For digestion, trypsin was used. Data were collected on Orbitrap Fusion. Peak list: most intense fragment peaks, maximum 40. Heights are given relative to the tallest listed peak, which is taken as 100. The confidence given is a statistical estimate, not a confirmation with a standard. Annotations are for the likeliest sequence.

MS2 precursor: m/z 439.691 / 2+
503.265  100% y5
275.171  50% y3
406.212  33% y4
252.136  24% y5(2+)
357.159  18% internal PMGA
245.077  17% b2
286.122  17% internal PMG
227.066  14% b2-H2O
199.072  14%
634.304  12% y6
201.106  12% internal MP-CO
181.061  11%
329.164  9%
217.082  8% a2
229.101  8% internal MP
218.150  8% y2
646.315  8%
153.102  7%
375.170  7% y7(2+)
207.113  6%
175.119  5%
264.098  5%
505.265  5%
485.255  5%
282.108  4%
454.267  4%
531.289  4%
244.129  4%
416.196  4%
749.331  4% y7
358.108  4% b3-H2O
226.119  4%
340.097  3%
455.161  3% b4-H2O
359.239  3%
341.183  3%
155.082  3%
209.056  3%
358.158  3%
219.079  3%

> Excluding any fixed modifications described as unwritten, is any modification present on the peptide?
No.

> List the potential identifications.
EDMPMGAK (confidence 99%)

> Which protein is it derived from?
Large ribosomal subunit protein uL5 (rplE, Q5LW46, Ruegeria pomeroyi), residues 89 to 96.

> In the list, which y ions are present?
y2, y3, y4, y5, y6 and y7.

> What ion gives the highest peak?
The peak at m/z 503.265 is the ion y5, which here means the last 5 residues (PMGAK), charge 1+.